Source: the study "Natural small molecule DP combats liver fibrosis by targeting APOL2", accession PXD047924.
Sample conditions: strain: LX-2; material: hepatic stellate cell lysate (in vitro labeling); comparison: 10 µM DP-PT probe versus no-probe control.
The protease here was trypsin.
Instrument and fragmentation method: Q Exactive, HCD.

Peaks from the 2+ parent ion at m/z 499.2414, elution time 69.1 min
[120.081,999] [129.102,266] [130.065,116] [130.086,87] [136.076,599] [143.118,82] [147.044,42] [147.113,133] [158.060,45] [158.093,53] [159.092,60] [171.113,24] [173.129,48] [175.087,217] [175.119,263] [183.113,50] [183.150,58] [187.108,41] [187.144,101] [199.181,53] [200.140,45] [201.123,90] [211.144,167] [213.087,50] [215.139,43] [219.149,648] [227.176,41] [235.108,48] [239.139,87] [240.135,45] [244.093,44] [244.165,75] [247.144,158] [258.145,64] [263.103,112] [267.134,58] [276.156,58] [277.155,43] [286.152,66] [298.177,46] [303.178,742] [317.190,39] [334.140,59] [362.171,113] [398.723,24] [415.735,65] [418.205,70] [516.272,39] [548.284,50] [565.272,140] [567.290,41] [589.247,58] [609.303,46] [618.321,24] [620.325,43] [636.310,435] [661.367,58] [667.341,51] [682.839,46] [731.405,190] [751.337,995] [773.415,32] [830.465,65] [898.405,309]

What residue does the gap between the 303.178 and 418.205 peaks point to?
Taking the difference yields 115.027, in agreement with aspartate (D), residue mass 115.027.

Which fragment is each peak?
[(175.119, "y1 +R"), (303.178, "y2 +Q"), (418.205, "y3 +D"), (565.272, "y4 +F"), (636.310, "y5 +A"), (751.337, "y6 +D"), (898.405, "y7 +F"), (247.144, "b2 +VF"), (362.171, "b3 +D"), (158.093, "y1-NH3"), (286.152, "y2-NH3"), (219.149, "a2"), (235.108, "int. FD-CO"), (244.093, "int. DQ"), (263.103, "int. FD"), (334.140, "int. FDA"), (120.081, "imm(F)")]

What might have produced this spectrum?
- VFDAFDQR	0.99